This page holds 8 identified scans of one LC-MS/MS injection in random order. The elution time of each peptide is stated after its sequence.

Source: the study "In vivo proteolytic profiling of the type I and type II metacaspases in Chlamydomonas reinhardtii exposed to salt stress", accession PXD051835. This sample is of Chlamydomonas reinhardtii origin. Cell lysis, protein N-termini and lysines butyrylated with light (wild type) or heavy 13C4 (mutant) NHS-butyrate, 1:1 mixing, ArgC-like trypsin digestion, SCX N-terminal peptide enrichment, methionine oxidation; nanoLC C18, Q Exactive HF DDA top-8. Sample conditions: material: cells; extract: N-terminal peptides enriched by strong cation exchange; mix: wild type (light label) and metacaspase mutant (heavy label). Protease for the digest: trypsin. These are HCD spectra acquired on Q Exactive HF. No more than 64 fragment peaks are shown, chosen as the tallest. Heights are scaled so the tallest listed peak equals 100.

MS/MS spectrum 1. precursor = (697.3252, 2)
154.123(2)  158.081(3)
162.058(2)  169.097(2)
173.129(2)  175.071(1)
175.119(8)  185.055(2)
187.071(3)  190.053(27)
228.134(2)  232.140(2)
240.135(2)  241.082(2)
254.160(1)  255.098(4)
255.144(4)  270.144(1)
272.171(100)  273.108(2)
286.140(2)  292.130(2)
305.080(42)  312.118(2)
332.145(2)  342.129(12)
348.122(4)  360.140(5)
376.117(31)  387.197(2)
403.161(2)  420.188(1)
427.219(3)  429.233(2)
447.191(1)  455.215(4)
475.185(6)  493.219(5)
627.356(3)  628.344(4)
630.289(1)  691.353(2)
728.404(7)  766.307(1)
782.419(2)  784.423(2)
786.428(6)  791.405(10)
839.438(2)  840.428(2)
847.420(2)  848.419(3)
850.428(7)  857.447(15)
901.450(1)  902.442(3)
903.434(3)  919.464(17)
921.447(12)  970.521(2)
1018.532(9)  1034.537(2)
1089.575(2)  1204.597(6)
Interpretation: (ac)-M(ox)DAVQYQLDPR (confidence 0.99)
Assigned peaks: a1 at 162.058 | y1 at 175.119 | internal DA at 187.071 | b1 at 190.053 | internal VQ at 228.134 | b2-CH4SO at 241.082 | y2-H2O at 254.160 | y2-NH3 at 255.144 | y2 at 272.171 | internal DAV at 286.140 | internal QY at 292.130 | b2 at 305.080 | b3-CH4SO at 312.118 | a3 at 348.122 | b3 at 376.117 | y3 at 387.197 | internal QYQ at 420.188 | a4 at 447.191 | b4 at 475.185 | y5 at 628.344 | b6 at 766.307 | y6 at 791.405 | y7-H2O at 901.450 | y7-NH3 at 902.442 | y7 at 919.464 | y8 at 1018.532 | y9 at 1089.575 | y10 at 1204.597
Retention time: 95.9 min

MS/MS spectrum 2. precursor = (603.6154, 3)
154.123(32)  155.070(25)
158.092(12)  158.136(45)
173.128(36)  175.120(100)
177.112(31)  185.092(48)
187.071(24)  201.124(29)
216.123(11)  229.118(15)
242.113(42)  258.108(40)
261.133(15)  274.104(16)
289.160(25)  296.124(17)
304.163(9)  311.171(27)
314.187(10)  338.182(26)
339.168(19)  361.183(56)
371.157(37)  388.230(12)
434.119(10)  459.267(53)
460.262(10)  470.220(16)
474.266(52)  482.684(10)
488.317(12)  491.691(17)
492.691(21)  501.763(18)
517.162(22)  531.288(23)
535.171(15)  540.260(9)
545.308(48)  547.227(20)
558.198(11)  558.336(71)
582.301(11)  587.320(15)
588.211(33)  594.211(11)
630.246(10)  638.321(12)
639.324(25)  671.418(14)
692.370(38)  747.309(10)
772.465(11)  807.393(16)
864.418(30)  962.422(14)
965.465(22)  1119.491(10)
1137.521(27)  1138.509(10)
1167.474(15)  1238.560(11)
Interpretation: (ac)-AAGEVTTGDTGDFAIGER (confidence 0.99)
Assigned peaks: y1-NH3 at 158.092 | y1 at 175.120 | b2 at 185.092 | b3 at 242.113 | internal AGE at 258.108 | internal TGD at 274.104 | y2 at 304.163 | y6-NH3 2+ at 338.182 | y3 at 361.183 | b4 at 371.157 | b5 at 470.220 | y4 at 474.266 | y5 at 545.308 | y6 at 692.370 | y7 at 807.393 | y8 at 864.418 | y9 at 965.465 | y11-H2O at 1119.491 | y11 at 1137.521 | y12 at 1238.560
Retention time: 113.3 min

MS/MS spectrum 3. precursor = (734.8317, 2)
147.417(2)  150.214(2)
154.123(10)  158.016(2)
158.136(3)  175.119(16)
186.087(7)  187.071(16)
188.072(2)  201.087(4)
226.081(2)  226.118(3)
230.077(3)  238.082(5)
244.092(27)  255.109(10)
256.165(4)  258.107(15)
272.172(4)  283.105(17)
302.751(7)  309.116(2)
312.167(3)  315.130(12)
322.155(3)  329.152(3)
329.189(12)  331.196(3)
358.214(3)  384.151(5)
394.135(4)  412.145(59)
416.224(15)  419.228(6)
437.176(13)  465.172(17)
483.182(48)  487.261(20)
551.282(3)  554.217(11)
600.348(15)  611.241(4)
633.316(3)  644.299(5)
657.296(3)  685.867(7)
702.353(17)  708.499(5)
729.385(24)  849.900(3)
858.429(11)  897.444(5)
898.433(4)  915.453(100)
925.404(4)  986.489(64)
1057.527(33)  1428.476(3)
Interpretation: (pyro)-QGGGEAAGEELASGPR (confidence 0.99)
Assigned peaks: y1 at 175.119 | internal GE at 187.071 | internal GE 13C at 188.072 | internal EA at 201.087 | b3 at 226.081 | internal GGE at 244.092 | a4 at 255.109 | internal GEA at 258.107 | y2 at 272.172 | b4 at 283.105 | y3-NH3 at 312.167 | internal GGEA at 315.130 | y3 at 329.189 | a5 at 384.151 | b5-H2O at 394.135 | b5 at 412.145 | y4 at 416.224 | b6-H2O at 465.172 | b6 at 483.182 | y5 at 487.261 | b7 at 554.217 | y6 at 600.348 | b8 at 611.241 | y7 at 729.385 | y8 at 858.429 | y9-H2O at 897.444 | y9-NH3 at 898.433 | y9 at 915.453 | y10 at 986.489 | y11 at 1057.527
Retention time: 70.4 min

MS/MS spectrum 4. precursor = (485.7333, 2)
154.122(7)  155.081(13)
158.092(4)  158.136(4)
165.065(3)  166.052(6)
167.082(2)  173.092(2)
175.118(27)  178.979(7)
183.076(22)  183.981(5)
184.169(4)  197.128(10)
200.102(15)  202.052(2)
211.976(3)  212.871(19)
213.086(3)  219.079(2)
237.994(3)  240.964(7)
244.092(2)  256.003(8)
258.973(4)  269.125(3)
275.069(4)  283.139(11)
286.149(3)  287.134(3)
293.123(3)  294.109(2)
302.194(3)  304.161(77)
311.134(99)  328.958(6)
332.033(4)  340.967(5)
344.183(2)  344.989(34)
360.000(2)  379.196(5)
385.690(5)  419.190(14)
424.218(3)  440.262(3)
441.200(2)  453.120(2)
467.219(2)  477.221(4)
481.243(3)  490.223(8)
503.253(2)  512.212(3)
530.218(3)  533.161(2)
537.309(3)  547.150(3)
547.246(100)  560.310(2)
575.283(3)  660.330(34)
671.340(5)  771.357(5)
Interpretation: (pyro)-QAQLGADER (confidence 0.99)
Assigned peaks: a2 at 155.081 | y1-NH3 at 158.092 | b2-H2O at 165.065 | b2-NH3 at 166.052 | y1 at 175.118 | b2 at 183.076 | internal AQ at 200.102 | internal GAD at 244.092 | a3 at 283.139 | y2-H2O at 286.149 | y2-NH3 at 287.134 | b3-H2O at 293.123 | b3-NH3 at 294.109 | y2 at 304.161 | b3 at 311.134 | y7-H2O 2+ at 385.690 | y3 at 419.190 | b4 at 424.218 | precursor-NH3 2+ at 477.221 | b5 at 481.243 | y4 at 490.223 | y5-NH3 at 530.218 | y5 at 547.246 | y6 at 660.330 | y7-NH3 at 771.357
Retention time: 46.8 min

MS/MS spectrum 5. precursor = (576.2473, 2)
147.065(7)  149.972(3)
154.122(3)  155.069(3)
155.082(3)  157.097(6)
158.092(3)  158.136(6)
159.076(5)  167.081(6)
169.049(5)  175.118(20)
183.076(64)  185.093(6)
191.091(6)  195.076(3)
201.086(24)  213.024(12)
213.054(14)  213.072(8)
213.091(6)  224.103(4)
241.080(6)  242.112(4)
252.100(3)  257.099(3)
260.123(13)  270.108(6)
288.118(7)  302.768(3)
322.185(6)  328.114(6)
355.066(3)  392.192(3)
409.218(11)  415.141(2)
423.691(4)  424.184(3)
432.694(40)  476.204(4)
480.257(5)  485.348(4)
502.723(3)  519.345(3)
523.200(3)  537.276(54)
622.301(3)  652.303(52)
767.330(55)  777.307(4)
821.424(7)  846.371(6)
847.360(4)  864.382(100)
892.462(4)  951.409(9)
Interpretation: (ac)-SASPDDGASFR (confidence 0.99)
Assigned peaks: internal SP-CO at 157.097 | y1-NH3 at 158.092 | internal AS at 159.076 | internal SP-H2O at 167.081 | y1 at 175.118 | b2-H2O at 183.076 | internal SP at 185.093 | b2 at 201.086 | a3 at 260.123 | b3-H2O at 270.108 | b3 at 288.118 | y2 at 322.185 | internal PDD at 328.114 | y3-NH3 at 392.192 | y3 at 409.218 | internal SPDD at 415.141 | y8-H2O 2+ at 423.691 | y8-NH3 2+ at 424.184 | y8 2+ at 432.694 | y9 2+ at 476.204 | y4 at 480.257 | y10-H2O 2+ at 502.723 | y5 at 537.276 | y6 at 652.303 | y7 at 767.330 | y8-H2O at 846.371 | y8-NH3 at 847.360 | y8 at 864.382 | y9 at 951.409
Retention time: 57.9 min

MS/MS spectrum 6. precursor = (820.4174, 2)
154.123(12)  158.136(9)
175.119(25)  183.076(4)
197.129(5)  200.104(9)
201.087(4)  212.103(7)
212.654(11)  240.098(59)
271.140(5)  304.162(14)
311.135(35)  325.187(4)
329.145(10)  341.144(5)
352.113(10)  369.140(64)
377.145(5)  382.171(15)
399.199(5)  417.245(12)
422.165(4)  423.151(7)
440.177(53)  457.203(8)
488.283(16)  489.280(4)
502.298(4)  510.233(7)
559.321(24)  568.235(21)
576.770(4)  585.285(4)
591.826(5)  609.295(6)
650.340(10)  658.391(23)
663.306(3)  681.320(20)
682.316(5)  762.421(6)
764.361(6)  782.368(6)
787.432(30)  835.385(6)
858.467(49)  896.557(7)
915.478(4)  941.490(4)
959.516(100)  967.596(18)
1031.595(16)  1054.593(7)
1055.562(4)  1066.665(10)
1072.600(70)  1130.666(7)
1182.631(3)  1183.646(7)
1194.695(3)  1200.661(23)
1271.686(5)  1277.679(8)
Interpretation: (pyro)-QQEAQLTAEVAALER (confidence 0.99)
Assigned peaks: y1 at 175.119 | internal EA-H2O at 183.076 | internal AQ at 200.104 | internal EA at 201.087 | a2 at 212.103 | b2 at 240.098 | y2 at 304.162 | internal QEA-H2O at 311.135 | internal QEA at 329.145 | a3 at 341.144 | b3-NH3 at 352.113 | b3 at 369.140 | y3 at 417.245 | b4-H2O at 422.165 | b4-NH3 at 423.151 | b4 at 440.177 | internal QEAQ at 457.203 | y4 at 488.283 | y5 at 559.321 | b5 at 568.235 | y11-H2O 2+ at 591.826 | y6 at 658.391 | b6-H2O at 663.306 | b6 at 681.320 | b7-H2O at 764.361 | b7 at 782.368 | y7 at 787.432 | y8 at 858.467 | y9 at 959.516 | y10-H2O at 1054.593 | y10 at 1072.600 | y11 at 1200.661 | y12 at 1271.686
Retention time: 146.6 min

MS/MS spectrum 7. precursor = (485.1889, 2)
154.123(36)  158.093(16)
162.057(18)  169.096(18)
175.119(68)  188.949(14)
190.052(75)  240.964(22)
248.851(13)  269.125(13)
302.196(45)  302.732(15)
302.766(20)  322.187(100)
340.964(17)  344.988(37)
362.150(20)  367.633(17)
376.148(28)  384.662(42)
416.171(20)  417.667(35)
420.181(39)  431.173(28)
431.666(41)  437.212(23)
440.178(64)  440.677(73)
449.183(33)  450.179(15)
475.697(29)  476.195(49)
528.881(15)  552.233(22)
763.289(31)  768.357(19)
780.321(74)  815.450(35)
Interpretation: (ac)-M(ox)NNDDFR (confidence 0.99)
Assigned peaks: y1-NH3 at 158.093 | a1 at 162.057 | y1 at 175.119 | b1 at 190.052 | y2 at 322.187 | y3-NH3 at 420.181 | y3 at 437.212 | y4 at 552.233 | y6-NH3 at 763.289 | y6 at 780.321
Retention time: 37.7 min

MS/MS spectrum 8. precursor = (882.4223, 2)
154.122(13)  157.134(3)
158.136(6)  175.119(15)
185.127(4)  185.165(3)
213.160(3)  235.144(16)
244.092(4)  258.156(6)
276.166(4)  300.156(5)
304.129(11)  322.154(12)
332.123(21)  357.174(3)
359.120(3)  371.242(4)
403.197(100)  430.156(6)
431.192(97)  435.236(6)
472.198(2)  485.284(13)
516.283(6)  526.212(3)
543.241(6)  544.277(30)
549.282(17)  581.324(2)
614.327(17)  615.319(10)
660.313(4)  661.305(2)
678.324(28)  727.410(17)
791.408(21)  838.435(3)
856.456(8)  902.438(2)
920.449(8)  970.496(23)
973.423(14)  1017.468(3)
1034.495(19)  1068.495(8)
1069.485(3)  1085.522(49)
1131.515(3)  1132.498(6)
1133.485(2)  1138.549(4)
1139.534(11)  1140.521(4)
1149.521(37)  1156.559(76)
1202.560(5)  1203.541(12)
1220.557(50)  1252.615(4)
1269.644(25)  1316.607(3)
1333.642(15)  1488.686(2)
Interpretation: (pyro)-QGYVLADNEIENLM(ox)R (confidence 0.99)
Assigned peaks: internal LA-CO at 157.134 | y1 at 175.119 | internal LA at 185.127 | internal VL-CO at 185.165 | internal VL at 213.160 | internal NE at 244.092 | y2-CH4SO at 258.156 | internal LAD at 300.156 | a3 at 304.129 | y2 at 322.154 | b3 at 332.123 | internal NEI at 357.174 | internal DNE at 359.120 | y3-CH4SO at 371.242 | a4 at 403.197 | internal ADNE at 430.156 | b4 at 431.192 | y3 at 435.236 | y4-CH4SO at 485.284 | a5 at 516.283 | b5 at 544.277 | y4 at 549.282 | y5-CH4SO at 614.327 | b6 at 615.319 | y5-H2O at 660.313 | y5 at 678.324 | y6-CH4SO at 727.410 | y6 at 791.408 | y7-CH4SO at 856.456 | y7-H2O at 902.438 | y7 at 920.449 | y8-CH4SO at 970.496 | b9 at 973.423 | y8-NH3 at 1017.468 | y8 at 1034.495 | b10-H2O at 1068.495 | b10-NH3 at 1069.485 | y9-CH4SO at 1085.522 | y9-H2O at 1131.515 | y9-NH3 at 1132.498 | y9 at 1149.521 | y10-CH4SO at 1156.559 | y10-NH3 at 1203.541 | y10 at 1220.557 | y11-CH4SO at 1269.644 | y11-NH3 at 1316.607 | y11 at 1333.642
Retention time: 144.5 min